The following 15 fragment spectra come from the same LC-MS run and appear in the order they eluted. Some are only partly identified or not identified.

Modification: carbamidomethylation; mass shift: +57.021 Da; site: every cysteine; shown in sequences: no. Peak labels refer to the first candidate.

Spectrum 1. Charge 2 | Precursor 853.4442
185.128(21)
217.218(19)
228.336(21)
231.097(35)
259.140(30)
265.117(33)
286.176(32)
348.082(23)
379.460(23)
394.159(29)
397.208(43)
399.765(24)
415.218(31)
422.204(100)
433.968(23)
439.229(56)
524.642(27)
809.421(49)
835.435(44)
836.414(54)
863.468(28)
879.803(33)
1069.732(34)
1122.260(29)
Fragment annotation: none
Peptide matches: no reliable match

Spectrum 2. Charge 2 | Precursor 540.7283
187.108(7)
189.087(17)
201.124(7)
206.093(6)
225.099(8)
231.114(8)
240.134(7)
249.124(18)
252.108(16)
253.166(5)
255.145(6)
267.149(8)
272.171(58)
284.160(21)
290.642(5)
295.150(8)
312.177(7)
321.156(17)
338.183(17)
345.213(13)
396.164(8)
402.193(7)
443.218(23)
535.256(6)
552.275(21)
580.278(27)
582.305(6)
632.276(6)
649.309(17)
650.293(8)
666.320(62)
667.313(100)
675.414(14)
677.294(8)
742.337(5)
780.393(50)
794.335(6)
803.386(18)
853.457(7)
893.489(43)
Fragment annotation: none
Peptide matches: none found

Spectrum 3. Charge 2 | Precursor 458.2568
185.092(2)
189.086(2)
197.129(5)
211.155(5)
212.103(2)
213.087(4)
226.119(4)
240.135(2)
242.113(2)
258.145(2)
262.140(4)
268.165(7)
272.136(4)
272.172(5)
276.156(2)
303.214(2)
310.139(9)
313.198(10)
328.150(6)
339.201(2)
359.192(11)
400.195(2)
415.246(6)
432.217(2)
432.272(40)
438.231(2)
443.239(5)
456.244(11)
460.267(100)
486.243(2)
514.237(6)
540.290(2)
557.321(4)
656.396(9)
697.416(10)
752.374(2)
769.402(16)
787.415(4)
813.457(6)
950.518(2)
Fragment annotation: none
Peptide matches: unknown

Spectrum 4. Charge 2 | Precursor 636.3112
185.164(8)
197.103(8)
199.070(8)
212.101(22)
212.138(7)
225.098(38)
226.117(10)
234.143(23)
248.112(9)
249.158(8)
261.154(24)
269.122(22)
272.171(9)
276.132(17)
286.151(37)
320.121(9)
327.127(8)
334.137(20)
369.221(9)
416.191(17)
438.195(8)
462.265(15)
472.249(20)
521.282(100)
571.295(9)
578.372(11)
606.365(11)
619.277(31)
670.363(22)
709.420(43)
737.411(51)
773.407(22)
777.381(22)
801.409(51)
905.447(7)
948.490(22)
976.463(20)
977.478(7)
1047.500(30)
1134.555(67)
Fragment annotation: 462.265 y4; 777.381 y6; 905.447 y7; 1134.555 y10; 225.098 b2; 197.103 a2
Peptide matches: {"HSAAQWELSSR": 0.85, "another sequence or form": 0.15}
Mods: none | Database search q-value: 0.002

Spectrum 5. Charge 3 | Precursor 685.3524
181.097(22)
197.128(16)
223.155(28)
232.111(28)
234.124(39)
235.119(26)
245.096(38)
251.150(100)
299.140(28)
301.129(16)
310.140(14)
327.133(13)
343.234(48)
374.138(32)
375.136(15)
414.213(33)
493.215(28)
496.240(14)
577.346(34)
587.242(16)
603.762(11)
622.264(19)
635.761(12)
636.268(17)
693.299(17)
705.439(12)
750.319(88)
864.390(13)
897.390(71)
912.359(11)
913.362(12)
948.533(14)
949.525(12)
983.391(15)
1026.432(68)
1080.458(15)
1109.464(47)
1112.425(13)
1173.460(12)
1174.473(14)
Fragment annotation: none
Peptide matches: no reliable match
Several fragments fit a peptide of similar m/z: VPM[Oxidation]EFGAECTGR, charge 2, m/z 685.30; its peaks: 197.128 b2; 493.215 y4; 622.264 y5; 693.299 y6; 750.319 y7; 897.390 y8; 1026.432 y9; 1173.460 y10

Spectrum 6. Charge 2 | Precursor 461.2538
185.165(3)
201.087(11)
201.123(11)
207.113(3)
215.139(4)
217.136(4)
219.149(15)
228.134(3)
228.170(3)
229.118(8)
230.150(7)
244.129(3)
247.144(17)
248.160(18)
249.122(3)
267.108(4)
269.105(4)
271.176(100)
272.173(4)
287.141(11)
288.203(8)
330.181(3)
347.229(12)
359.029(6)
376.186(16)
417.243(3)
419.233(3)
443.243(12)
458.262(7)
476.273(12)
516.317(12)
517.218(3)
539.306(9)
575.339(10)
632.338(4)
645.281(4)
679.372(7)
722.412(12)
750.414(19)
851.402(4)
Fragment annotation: 288.203 y2; 417.243 y3; 516.317 y4; 679.372 y5; 271.176 y2-NH3; 215.139 a2
Peptide matches: {"LEYVELR": 0.70, "another sequence or form": 0.30}

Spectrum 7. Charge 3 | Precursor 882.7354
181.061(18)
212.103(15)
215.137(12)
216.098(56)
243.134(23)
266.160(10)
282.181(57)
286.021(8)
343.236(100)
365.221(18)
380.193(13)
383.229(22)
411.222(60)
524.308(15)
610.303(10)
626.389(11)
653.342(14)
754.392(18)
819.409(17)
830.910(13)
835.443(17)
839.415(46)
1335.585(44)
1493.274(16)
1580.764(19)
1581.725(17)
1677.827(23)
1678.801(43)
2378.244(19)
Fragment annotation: none
Peptide matches: no peptide assigned

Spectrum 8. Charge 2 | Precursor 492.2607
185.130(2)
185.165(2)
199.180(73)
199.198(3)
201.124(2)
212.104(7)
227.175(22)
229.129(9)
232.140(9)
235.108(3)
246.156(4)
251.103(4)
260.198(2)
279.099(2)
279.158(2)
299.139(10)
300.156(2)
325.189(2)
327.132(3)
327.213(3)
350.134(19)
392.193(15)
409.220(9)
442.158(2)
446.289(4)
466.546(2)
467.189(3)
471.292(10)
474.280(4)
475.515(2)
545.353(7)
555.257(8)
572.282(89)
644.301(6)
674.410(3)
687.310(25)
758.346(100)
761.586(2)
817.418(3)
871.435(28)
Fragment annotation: none
Peptide matches: no reliable match

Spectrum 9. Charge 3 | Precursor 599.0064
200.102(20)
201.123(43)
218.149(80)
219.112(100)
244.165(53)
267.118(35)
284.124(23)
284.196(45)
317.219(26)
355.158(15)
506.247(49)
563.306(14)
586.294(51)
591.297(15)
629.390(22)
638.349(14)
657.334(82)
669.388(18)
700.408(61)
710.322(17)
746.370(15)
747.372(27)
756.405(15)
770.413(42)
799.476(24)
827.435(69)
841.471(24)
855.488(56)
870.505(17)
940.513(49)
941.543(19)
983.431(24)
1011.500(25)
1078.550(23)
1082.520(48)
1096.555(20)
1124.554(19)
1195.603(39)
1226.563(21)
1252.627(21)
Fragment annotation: 218.149 y2; 317.219 y3; 629.390 y7; 855.488 y9; 756.405 y15 2+; 841.471 y17 2+; 284.196 b3; 940.513 b9; 201.123 y2-NH3; 200.102 internal GAA; 284.124 internal PEG; 355.158 internal PEGA
Peptide matches: {"LGLASNRLDPEGAALVAK": 0.90}
Mods: none | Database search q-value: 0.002

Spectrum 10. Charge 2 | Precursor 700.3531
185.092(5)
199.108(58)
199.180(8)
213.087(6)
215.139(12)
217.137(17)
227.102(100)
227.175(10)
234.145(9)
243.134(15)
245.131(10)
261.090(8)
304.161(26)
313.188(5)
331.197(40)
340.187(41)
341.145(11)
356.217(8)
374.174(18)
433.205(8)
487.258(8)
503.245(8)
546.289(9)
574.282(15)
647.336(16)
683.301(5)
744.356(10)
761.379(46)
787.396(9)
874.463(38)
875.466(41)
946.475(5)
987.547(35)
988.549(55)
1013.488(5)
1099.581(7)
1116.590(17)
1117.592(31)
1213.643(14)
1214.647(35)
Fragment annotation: none
Peptide matches: unknown
Several fragments fit a peptide of similar m/z: LMELLLEENPENVAGDPSK, charge 3, m/z 700.02; its peaks: 234.145 y2; 245.131 b2; 331.197 y3; 374.174 b3; 487.258 b4; 503.245 y5; 574.282 y6; 787.396 y8; 1013.488 y10

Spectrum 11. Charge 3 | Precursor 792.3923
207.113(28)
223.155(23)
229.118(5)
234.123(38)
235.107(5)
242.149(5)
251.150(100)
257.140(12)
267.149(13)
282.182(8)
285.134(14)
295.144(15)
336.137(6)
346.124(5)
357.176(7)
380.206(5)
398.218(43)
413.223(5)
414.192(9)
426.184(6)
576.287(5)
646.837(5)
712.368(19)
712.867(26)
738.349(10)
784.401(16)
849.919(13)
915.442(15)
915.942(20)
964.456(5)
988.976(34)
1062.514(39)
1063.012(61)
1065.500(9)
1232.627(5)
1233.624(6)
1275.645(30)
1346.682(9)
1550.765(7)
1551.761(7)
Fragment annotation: none
Peptide matches: no peptide assigned

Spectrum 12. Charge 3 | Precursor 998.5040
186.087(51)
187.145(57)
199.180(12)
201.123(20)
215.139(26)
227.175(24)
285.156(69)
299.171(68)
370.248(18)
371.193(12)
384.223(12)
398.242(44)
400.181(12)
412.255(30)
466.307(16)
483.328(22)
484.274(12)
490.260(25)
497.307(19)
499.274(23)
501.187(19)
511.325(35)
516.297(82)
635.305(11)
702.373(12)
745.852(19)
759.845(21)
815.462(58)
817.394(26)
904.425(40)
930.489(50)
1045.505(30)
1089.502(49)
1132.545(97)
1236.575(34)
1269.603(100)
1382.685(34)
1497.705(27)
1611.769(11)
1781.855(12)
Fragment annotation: none
Peptide matches: unknown

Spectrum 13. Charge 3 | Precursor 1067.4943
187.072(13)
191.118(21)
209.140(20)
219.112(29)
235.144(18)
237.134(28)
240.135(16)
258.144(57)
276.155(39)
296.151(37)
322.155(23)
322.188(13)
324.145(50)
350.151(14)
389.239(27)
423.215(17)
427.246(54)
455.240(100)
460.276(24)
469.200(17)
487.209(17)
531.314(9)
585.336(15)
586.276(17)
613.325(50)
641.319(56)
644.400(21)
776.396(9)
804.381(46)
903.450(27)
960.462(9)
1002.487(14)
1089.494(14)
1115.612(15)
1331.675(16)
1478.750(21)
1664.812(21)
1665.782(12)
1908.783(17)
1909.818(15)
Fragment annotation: none
Peptide matches: no confident match
Several fragments fit a peptide of similar m/z: AFVHWYVGEGMEEGEFSEAREDLAALEK, charge 3, m/z 1067.16; its peaks: 219.112 b2; 276.155 y2; 389.239 y3; 455.240 b4; 460.276 y4; 531.314 y5; 641.319 b5; 644.400 y6; 804.381 b6; 903.450 b7; 1115.612 y10; 1331.675 y12; 1478.750 y13; 1664.812 y15

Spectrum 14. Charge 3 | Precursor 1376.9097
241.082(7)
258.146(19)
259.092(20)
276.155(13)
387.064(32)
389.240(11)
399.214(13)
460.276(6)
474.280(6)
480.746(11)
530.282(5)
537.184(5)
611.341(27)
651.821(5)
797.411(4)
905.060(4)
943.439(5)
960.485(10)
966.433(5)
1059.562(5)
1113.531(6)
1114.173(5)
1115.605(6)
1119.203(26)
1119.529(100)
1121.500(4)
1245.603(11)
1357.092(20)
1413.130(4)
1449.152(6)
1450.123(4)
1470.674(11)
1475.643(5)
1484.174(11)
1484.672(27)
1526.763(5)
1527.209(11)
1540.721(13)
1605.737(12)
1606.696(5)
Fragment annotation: none
Peptide matches: none found

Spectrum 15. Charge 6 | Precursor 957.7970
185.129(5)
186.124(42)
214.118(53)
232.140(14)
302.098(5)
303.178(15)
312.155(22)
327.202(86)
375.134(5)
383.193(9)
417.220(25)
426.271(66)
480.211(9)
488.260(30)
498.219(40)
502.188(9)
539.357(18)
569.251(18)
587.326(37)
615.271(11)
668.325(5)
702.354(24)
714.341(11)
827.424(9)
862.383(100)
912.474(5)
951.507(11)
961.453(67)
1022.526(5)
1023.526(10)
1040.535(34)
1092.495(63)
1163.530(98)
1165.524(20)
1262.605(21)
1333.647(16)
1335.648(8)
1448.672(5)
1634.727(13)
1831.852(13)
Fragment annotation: none
Peptide matches: not identified

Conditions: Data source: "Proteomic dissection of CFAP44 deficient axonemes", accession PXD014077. The sample was taken from Leishmania mexicana MHOM/GT/2001/U1103. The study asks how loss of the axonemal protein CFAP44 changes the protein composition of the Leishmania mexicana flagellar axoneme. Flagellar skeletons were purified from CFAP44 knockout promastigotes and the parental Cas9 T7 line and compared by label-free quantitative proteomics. Sample details: strain: MHOM/GT/2001/U1103 Cas9 T7; material: flagellar skeletons (axonemes) of promastigotes; genotype: parental (Cas9 T7); extract: detergent- and salt-insoluble flagellar skeleton fraction. The protease here was trypsin. Spectra were acquired by HCD fragmentation; the instrument was Q Exactive.